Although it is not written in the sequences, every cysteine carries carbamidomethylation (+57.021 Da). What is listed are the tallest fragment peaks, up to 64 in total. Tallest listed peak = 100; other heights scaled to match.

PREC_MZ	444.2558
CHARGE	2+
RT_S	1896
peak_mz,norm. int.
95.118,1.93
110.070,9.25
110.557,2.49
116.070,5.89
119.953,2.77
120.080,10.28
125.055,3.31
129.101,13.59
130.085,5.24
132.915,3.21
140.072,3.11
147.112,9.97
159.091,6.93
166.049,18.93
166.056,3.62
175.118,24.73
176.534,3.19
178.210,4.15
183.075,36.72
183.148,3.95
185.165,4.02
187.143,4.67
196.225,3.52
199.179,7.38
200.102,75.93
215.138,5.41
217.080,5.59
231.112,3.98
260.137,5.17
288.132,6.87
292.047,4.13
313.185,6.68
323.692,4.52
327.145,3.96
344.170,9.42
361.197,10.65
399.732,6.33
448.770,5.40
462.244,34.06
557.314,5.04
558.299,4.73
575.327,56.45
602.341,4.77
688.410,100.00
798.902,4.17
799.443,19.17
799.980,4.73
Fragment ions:
175.118 → y1
361.197 → y2
462.244 → y3
575.327 → y4
688.410 → y5
200.102 → b2
313.185 → b3
344.170 → y2-17
557.314 → y4-18
558.299 → y4-17
799.443 → y6-17
399.732 → y6-18^2
183.075 → b2-17
187.143 → internal-LT-28
215.138 → internal-LT
260.137 → internal-TW-28
288.132 → internal-TW
159.091 → imm. W
Putative peptide: AQLLTWR (confident, 99%)
Calculated mass: 886.5025 Da
Intensity explained: 72%
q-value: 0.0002
Taxon: Flavobacterium johnsoniae
Measured neutral mass: 886.497 Da
Order not fixed by the main ion series: A1-Q2

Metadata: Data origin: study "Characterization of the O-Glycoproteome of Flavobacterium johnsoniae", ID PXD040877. The biological source of the sample is Flavobacterium johnsoniae UW101. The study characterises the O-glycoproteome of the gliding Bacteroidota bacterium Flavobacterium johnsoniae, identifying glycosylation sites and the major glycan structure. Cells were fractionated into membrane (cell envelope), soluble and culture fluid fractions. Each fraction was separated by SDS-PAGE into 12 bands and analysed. The sample: strain: UW101; material: soluble fraction; extract: SDS-PAGE gel bands, trypsin digest. Digestion of the proteins employed trypsin. The instrument in this experiment was Orbitrap Fusion Lumos.